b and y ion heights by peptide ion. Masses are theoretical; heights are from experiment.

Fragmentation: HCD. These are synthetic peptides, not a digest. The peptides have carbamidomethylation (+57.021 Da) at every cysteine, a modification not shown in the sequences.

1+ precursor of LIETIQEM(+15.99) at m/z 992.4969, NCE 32
(166.053,802) "y1"
(227.175,999) "b2"
(295.096,442) "y2"
(356.218,459) "b3"
(423.154,475) "y3"
(457.266,982) "b4"
(536.238,147) "y4"

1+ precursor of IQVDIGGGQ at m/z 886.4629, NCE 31
(147.076,100) "y1"
(204.098,150) "y2"
(242.150,999) "b2"
(261.119,130) "y3"
(318.141,330) "y4"
(341.218,150) "b3"
(431.225,300) "y5"
(456.245,789) "b4"
(546.252,150) "y6"
(569.329,110) "b5"
(626.351,40) "b6"
(645.320,150) "y7"
(683.372,60) "b7"

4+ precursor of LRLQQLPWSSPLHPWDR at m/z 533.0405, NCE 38
(175.119,290) "y1"
(256.171,130) "b4²⁺"
(270.192,120) "b2"
(287.143,80) "y4²⁺"
(290.146,40) "y2"
(320.200,150) "b5²⁺"
(355.672,110) "y5²⁺"
(376.742,20) "b6²⁺"
(383.277,90) "b3"
(459.895,30) "y11³⁺"
(460.741,150) "y7²⁺"
(476.225,60) "y3"
(504.257,110) "y8²⁺"
(511.335,500) "b4"
(547.773,110) "y9²⁺"
(573.278,999) "y4"
(605.341,20) "b10²⁺"
(639.394,979) "b5"
(640.812,80) "y10²⁺"
(689.339,90) "y11²⁺"
(710.337,200) "y5"
(752.478,190) "b6"
(823.421,70) "y6"
(920.474,340) "y7"
(1007.506,120) "y8"
(1094.538,400) "y9"
(1280.617,70) "y10"

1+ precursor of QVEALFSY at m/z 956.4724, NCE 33
(182.081,53) "y1"
(228.134,447) "b2"
(269.113,184) "y2"
(357.177,592) "b3"
(416.182,92) "y3"
(428.214,999) "b4"
(541.298,381) "b5"
(688.366,79) "b6"
(775.398,39) "b7"